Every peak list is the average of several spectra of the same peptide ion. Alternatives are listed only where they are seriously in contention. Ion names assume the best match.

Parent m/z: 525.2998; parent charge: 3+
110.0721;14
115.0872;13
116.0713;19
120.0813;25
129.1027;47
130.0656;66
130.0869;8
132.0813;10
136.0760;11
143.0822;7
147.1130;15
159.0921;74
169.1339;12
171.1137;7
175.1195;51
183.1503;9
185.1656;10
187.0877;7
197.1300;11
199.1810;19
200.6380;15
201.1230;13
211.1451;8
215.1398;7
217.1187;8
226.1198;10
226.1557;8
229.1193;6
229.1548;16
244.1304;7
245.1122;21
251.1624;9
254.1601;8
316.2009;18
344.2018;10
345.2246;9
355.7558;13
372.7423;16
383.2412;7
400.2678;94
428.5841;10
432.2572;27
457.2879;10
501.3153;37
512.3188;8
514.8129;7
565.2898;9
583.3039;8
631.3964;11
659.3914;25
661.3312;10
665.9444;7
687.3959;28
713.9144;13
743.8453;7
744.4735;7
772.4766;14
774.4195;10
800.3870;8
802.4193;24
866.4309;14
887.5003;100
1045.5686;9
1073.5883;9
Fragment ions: y1+ (175.12), y3+ (400.27), y3++ (200.64), y4+ (501.32), y4++ (251.16), y5+ (687.40), y5++ (344.20), y6+ (802.42), b4+ (512.32), b5+ (659.39), b6+ (772.48), b7+ (887.50), b8+ (1073.59), y3-NH3+ (383.24), a2+ (199.18), a5+ (631.40), a6+ (744.47), int LD-CO (201.12), int PK (226.16), int LD (229.12), imm. F (120.08), imm. W (159.09)
Top candidate: LLREFLDWTPKR
P(correct): 99%
PTMs: none; Theoretical neutral mass: 1572.8776 Da; Explained intensity: 52%; Stretches of unproven order: L1-E4, P10-K11

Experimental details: This sample is of Escherichia coli origin. How were the ions fragmented? By HCD.